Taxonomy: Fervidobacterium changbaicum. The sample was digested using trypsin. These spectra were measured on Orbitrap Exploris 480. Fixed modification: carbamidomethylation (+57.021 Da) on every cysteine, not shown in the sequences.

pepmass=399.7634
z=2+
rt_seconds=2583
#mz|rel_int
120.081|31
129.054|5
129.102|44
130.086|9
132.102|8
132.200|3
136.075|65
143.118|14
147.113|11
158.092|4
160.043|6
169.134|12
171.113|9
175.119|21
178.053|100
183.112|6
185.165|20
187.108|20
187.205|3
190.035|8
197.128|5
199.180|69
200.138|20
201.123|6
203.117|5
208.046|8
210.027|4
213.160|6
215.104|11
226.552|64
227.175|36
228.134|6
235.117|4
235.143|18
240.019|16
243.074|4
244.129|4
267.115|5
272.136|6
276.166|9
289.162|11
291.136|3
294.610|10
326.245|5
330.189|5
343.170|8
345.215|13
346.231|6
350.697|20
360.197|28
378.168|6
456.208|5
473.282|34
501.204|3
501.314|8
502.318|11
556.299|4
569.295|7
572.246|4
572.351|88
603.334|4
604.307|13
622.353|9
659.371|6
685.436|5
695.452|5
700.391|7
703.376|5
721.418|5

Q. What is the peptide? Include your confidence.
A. {"LIVIAGGR": "99%"}

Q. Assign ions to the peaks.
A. y1-NH3 (158.092), y1 (175.119), a2 (199.180), b2 (227.175), y3-NH3 (272.136), y3 (289.162), b3 (326.245), y4-NH3 (343.170), y4 (360.197), y5 (473.282), y6 (572.351), y7 (685.436)

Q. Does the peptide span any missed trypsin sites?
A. None were missed.